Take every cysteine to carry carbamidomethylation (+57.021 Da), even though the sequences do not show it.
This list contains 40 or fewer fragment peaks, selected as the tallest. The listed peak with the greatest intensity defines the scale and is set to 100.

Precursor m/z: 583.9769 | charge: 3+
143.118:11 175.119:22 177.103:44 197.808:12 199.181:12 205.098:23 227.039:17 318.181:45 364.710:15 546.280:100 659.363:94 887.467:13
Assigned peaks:
mz,ion
175.119,y(1)
546.280,y(4)
659.363,y(5)
887.467,y(7)
205.098,b(2)
318.181,b(3)
177.103,a(2)
Peptide: GFLLTTTEDIINWAR 90%
Mods: none | Calculated mass: 1748.9097 Da | Error: -0.5 ppm | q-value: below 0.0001 | Observed mass: 1748.909 Da

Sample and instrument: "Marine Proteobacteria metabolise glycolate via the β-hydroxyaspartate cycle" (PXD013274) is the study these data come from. organism=Paracoccus denitrificans PD1222. Conditions of this sample: strain: PD1222; material: cells; time: mid-exponential phase; extract: SDS lysate, tryptic peptides (SP3). Enzymatic digestion was performed using trypsin. Instrument of acquisition: Q Exactive.